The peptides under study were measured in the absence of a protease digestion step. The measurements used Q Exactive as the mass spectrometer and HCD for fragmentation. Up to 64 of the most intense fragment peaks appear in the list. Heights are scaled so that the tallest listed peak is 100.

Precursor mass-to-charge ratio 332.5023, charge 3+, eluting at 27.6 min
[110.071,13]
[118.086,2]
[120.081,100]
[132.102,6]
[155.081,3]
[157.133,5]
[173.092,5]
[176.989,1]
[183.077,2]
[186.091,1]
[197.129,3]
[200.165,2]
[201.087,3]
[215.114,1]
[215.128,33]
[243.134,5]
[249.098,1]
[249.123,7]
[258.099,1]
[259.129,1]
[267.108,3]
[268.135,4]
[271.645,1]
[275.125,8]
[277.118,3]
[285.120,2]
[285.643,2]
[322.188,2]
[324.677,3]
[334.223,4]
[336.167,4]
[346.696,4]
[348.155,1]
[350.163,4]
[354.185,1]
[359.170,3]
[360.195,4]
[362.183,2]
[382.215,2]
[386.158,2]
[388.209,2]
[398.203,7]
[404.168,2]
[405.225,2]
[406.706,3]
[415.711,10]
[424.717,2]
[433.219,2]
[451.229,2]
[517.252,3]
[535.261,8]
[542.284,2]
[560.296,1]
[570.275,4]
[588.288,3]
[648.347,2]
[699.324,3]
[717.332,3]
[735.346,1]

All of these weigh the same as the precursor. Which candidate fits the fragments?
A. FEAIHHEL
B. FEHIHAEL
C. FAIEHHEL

A: FEAIHHEL.

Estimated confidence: 99%
Fragment annotation:
y1	132.102
y3	398.203
y4	535.261
y4^2	268.135
y5	648.347
y5^2	324.677
y6^2	360.195
y7^2	424.717
b2	277.118
b3	348.155
y2-H2O	243.134
y4-H2O	517.252
y4-H2O^2	259.129
y7-H2O^2	415.711
a2	249.123
internal-EA-CO	173.092
internal-EA-H2O	183.077
internal-EA	201.087
internal-HE-H2O	249.098
internal-HE	267.108
internal-HH	275.125
internal-AIH	322.188
internal-HHE-H2O	386.158
internal-IHH	388.209
internal-HHE	404.168
internal-EAIH	451.229
imm. H	110.071
imm. F	120.081